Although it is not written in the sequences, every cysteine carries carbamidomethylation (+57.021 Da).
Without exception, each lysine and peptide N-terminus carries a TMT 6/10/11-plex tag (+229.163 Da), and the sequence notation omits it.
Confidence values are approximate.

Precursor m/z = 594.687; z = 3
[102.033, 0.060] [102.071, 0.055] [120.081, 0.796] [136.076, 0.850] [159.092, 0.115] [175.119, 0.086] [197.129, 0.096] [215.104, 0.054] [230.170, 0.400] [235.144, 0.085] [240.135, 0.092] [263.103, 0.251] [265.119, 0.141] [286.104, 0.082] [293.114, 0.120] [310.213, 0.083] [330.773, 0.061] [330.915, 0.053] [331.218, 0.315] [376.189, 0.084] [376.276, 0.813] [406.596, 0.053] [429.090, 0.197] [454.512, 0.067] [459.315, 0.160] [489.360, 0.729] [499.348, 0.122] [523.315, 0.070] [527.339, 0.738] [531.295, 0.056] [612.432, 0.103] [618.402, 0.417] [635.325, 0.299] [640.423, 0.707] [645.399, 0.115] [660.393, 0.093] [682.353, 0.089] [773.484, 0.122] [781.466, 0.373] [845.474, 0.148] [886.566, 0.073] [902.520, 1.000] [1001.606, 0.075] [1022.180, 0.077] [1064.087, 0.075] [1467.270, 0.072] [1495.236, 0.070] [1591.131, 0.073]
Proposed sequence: TPVLFDVYEIK (very strong)
Formula: C80[13C]8H138N14[15N]2O22
Theoretical neutral mass: 1781.0381 Da
Backbone bonds with an ion: 8 of 10
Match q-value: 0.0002
Precursor neutral mass: 1781.039 Da
Annotated peaks:
[102.033, 0.060] [none] [102.071, 0.055] [none] [120.081, 0.796] [F immonium] [136.076, 0.850] [Y immonium] [159.092, 0.115] [none] [175.119, 0.086] [none] [197.129, 0.096] [internal-PV] [215.104, 0.054] [internal-DV] [230.170, 0.400] [tag ion] [235.144, 0.085] [none] [240.135, 0.092] [none] [263.103, 0.251] [internal-FD] [265.119, 0.141] [internal-YE-CO] [286.104, 0.082] [none] [293.114, 0.120] [internal-YE] [310.213, 0.083] [internal-PVL] [330.773, 0.061] [none] [330.915, 0.053] [none] [331.218, 0.315] [b1] [376.189, 0.084] [internal-LFD] [376.276, 0.813] [y1] [406.596, 0.053] [none] [429.090, 0.197] [none] [454.512, 0.067] [none] [459.315, 0.160] [none] [489.360, 0.729] [y2] [499.348, 0.122] [a3] [523.315, 0.070] [none] [527.339, 0.738] [b3] [531.295, 0.056] [none] [612.432, 0.103] [a4] [618.402, 0.417] [y3] [635.325, 0.299] [none] [640.423, 0.707] [b4] [645.399, 0.115] [none] [660.393, 0.093] [none] [682.353, 0.089] [none] [773.484, 0.122] [none] [781.466, 0.373] [y4] [845.474, 0.148] [none] [886.566, 0.073] [none] [902.520, 1.000] [b6] [1001.606, 0.075] [none] [1022.180, 0.077] [none] [1064.087, 0.075] [none] [1467.270, 0.072] [none] [1495.236, 0.070] [none] [1591.131, 0.073] [none]

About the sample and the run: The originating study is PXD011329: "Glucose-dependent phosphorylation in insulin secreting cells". The sample was prepared from Rattus norvegicus. Recorded for this sample: strain: INS-1E; material: cell lysate; medium: Krebs-Ringer bicarbonate HEPES buffer; multiplexed conditions: high glucose 16.7 mM and low glucose 2.5 mM at 5, 30 and 60 min. Digestion enzyme: trypsin. MS/MS acquired on LTQ Orbitrap Elite.